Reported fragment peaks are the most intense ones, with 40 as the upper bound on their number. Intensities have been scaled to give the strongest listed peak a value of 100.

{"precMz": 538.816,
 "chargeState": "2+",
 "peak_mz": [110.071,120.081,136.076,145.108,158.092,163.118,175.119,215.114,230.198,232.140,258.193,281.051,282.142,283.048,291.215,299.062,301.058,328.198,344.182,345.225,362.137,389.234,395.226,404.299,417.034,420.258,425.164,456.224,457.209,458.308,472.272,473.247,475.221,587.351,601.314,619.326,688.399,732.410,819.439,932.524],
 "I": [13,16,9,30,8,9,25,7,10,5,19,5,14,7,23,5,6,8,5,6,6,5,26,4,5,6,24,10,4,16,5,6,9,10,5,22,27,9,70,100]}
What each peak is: whole tag at 145.108; y1-NH3 at 158.092; y1 at 175.119; y2-NH3 at 215.114; a1 at 230.198; y2 at 232.140; b1 at 258.193; y3-NH3 at 328.198; int(TEI) at 344.182; y3 at 345.225; int(MTE) at 362.137; b2 at 389.234; y4 at 458.308; b3-H2O at 472.272; int(MTEI) at 475.221; y5 at 587.351; b4-H2O at 601.314; b4 at 619.326; y6 at 688.399; b5 at 732.410; y7 at 819.439
Best candidate: [+144.1021]-LMTEILGR
Reliability: 99%
Modifications: an iTRAQ 4-plex tag on the N-terminus
Chemical formula: C44[13C]3H85N12[15N]O13S
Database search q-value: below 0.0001
Protein's organism: Mus musculus
Neutral mass: 1075.617 Da
Order not shown by the fragments: none

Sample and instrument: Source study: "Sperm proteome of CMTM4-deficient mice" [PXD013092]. In terms of species, the sample is from Mus musculus. Recorded for this sample: material: sperm; itraq mix: Cmtm4 knockout and wild type. Enzyme: trypsin. Note that the instrument was Q Exactive.